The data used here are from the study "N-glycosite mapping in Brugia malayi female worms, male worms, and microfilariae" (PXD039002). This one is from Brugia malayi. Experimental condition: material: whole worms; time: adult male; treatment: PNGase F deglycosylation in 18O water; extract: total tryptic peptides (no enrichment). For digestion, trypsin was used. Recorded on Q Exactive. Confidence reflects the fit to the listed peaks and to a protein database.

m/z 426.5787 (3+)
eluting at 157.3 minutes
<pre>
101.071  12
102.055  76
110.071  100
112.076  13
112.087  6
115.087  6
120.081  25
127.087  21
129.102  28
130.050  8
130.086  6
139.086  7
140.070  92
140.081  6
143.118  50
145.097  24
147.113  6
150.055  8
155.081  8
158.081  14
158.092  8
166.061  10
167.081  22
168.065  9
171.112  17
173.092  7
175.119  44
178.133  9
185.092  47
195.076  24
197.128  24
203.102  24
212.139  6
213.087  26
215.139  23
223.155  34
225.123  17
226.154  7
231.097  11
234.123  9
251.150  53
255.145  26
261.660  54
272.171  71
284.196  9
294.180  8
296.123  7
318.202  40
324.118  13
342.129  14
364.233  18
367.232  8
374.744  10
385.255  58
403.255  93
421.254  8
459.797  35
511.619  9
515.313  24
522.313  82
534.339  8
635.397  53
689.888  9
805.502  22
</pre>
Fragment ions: imm. H at 110.07, y7++ at 403.26, y4 at 522.31, a1 at 102.06, y2 at 272.17, y3 at 385.26, y4++ at 261.66, y5 at 635.40, internal-LH at 251.15, internal-LG-CO at 143.12, y1 at 175.12, y5++ at 318.20, y8++ at 459.80, internal-LH-CO at 223.16, b2-H2O at 213.09, y2-NH3 at 255.15, y9-H2O++ at 515.31, a2 at 203.10, y7 at 805.50, internal-ILH at 364.23, internal-LG at 171.11, b3-H2O at 342.13, b2 at 231.10, y6++ at 374.74, internal-LGI at 284.20, internal-GILH at 421.25, y1-NH3 at 158.09, imm. R-NH3 at 112.09
Proposed sequence: ETELGILHLPR [confident, 99%]
Elemental formula: C57H96N16O17; Theoretical neutral mass: 1276.7139 Da; Mass error: +0.3 ppm; Precursor neutral mass: 1276.714 Da; Order taken from the database: E1-T2